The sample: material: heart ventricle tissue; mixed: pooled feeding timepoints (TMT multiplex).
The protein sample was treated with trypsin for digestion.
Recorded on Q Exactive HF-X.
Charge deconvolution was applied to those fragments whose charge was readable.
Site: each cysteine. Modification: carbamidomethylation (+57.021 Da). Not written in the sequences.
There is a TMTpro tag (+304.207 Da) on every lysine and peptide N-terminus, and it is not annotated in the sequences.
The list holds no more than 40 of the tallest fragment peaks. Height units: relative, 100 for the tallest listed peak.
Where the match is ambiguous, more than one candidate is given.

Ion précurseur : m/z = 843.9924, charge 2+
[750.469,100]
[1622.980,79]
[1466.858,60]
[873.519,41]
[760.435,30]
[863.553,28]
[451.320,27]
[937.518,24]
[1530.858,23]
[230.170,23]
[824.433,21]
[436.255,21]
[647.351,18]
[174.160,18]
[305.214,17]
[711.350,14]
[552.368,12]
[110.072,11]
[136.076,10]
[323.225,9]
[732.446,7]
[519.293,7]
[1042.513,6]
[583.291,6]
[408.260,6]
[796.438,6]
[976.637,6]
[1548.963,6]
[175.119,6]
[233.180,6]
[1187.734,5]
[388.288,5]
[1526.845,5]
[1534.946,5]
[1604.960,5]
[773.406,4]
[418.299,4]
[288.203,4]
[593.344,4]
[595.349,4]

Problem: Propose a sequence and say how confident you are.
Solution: MM[Oxidation]QILPTTK
Match probability: 98%
Other possibilities: none in contention

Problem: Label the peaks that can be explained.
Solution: 451.32 [y1] | 552.37 [y2] | 750.47 [y4] | 863.55 [y5] | 976.64 [y6] | 436.26 [b1] | 583.29 [b2] | 711.35 [b3] | 824.43 [b4] | 937.52 [b5] | 1187.73 [y8-CH4SO] | 519.29 [b2-CH4SO] | 647.35 [b3-CH4SO] | 760.44 [b4-CH4SO] | 873.52 [b5-CH4SO] | 408.26 [a1] | 796.44 [a4] | 305.21 [intact tag]